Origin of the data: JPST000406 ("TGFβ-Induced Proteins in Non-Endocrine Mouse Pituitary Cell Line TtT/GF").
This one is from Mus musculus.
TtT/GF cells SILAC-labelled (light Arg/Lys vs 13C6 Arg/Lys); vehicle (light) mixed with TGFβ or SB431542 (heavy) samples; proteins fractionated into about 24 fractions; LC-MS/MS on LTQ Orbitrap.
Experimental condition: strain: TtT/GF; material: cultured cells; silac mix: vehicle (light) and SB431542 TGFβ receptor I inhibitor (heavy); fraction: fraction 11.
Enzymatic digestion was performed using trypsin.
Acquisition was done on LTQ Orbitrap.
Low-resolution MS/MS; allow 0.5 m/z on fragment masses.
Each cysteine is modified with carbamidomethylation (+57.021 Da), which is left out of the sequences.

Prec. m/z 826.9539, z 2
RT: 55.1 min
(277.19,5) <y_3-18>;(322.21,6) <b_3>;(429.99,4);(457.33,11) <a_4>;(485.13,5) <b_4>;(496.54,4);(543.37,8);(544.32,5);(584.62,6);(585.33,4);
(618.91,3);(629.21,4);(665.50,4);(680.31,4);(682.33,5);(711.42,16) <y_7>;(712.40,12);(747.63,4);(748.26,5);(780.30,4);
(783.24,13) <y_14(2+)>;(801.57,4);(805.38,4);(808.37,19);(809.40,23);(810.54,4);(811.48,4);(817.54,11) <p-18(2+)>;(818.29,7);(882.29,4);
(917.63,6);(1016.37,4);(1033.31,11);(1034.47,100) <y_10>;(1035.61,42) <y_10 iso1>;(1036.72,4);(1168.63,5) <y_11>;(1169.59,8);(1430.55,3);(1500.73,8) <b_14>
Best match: SAYYK[+6.0201]PLLSAEEAAK[+6.0201]
Conf.: secure
Alternative assignments: none
Chemical formula: C63[13C]12H117N17O24
Theoretical neutral mass: 1651.8860 Da
Cleavages seen: 6 of 14
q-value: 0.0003
From protein: Staphylococcal nuclease domain-containing protein 1 (Snd1, Q78PY7)
Residues: 637-651
Observed mass: 1651.893 Da
Stretches of unproven order: A2-Y3, P6-L8, S9-A14